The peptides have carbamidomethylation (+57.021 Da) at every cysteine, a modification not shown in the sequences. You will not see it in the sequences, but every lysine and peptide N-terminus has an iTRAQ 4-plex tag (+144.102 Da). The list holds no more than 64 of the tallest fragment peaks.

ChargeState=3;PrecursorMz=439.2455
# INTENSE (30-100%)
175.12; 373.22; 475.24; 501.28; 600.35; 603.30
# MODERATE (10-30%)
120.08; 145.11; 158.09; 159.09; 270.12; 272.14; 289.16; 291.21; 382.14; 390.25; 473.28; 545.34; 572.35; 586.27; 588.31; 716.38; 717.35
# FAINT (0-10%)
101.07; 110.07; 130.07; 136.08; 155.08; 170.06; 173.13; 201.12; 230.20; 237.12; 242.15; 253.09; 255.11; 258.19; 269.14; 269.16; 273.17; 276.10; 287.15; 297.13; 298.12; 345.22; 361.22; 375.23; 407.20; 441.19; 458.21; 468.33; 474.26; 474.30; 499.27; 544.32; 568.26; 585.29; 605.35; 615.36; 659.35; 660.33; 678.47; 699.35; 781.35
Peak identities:
- y1 +R, 175.12
- y2 +N, 289.16
- y3 +W, 475.24
- y4 +Q, 603.30
- y5 +L, 716.38
- b1 +L, 258.19
- b2 +D, 373.22
- b3 +Q, 501.28
- b4 +V, 600.35
- y1-17, 158.09
- y2-17, 272.14
- y3-17, 458.21
- y4-18, 585.29
- y4-17, 586.27
- a1, 230.20
- a2, 345.22
- a3, 473.28
- a4, 572.35
- int LQ, 242.15
- imm. Q, 101.07
- imm. W, 159.09
- cleaved tag, 145.11
Shortlist:
#1 LDQVLQWNR (confidence 99%)
Modified residues: only the fixed ones | Monoisotopic mass: 1314.7166 Da | Bond coverage: 8 of 8 | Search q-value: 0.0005 | From protein: Extended synaptotagmin-1 (Esyt1, Q3U7R1) | Position in protein: 448-456 | Protein's organism: Mus musculus | Neutral mass: 1314.715 Da | Stretches of unproven order: none

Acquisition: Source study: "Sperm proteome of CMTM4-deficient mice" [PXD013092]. The sample comes from Mus musculus. Recorded for this sample: material: sperm; itraq mix: Cmtm4 knockout and wild type. Proteins were subjected to digestion with trypsin. Mass spectrometer used: Q Exactive.